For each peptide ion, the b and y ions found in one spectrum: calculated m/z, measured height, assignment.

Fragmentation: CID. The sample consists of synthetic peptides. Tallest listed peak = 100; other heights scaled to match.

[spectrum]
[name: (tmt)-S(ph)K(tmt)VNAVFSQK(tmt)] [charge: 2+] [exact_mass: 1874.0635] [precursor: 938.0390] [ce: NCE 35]
"Ion m/z","height","Annotation"
"376.276","33","y1"
"397.169","9","b1"
"504.334","2","y2"
"511.795","3","y7²⁺"
"519.791","3","b5²⁺"
"561.329","4","y8²⁺"
"569.325","1","b6²⁺"
"591.366","24","y3"
"642.859","8","b7²⁺"
"686.376","2","b8²⁺"
"738.435","42","y4"
"739.958","100","y9²⁺"
"750.405","28","b9²⁺"
"754.426","8","b2"
"837.503","42","y5"
"853.495","32","b3"
"908.540","33","y6"
"967.538","1","b4"
"1022.583","45","y7"
"1038.575","3","b5"
"1121.652","13","y8"
"1137.643","12","b6"
"1284.712","8","b7"
"1478.910","13","y9"
"1499.802","13","b9"

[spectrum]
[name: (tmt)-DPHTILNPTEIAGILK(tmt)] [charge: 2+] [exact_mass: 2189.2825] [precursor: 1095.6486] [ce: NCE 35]
"Ion m/z","height","Annotation"
"345.197","22","b1"
"376.276","12","y1"
"442.250","2","b2"
"489.360","20","y2"
"579.309","8","b3"
"602.444","4","y3"
"659.465","27","y4"
"674.359","3","b10²⁺"
"680.357","8","b4"
"730.502","25","y5"
"766.420","3","b12²⁺"
"793.441","22","b5"
"794.930","9","b13²⁺"
"843.586","21","y6"
"851.472","1","b14²⁺"
"875.027","2","y14²⁺"
"906.525","29","b6"
"908.014","10","b15²⁺"
"923.554","70","y15²⁺"
"972.629","7","y7"
"1020.568","54","b7"
"1073.677","12","y8"
"1117.620","3","b8"
"1170.729","100","y9"
"1218.668","1","b9"
"1284.772","45","y10"
"1347.711","8","b10"
"1397.857","41","y11"
"1460.795","7","b11"
"1510.941","15","y12"
"1531.832","6","b12"
"1588.853","2","b13"
"1611.988","11","y13"
"1701.937","7","b14"
"1749.047","1","y14"
"1815.021","6","b15"
"1846.100","31","y15"

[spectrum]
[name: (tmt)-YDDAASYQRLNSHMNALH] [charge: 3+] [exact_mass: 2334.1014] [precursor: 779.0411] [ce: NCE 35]
"Ion m/z","height","Annotation"
"269.161","1","y2"
"454.241","2","y4"
"508.260","7","b2"
"585.281","3","y5"
"623.287","12","b3"
"650.312","2","b9²⁺"
"694.325","30","b4"
"706.854","3","b10²⁺"
"722.340","8","y6"
"742.365","1","y12²⁺"
"763.875","16","b11²⁺"
"765.362","2","b5"
"807.391","4","b12²⁺"
"809.372","2","y7"
"852.394","1","b6"
"856.918","7","y15²⁺"
"875.921","12","b13²⁺"
"914.431","5","y16²⁺"
"923.415","1","y8"
"941.441","10","b14²⁺"
"971.945","2","y17²⁺"
"998.463","13","b15²⁺"
"1015.457","1","b7"
"1033.981","36","b16²⁺"
"1090.523","100","b17²⁺"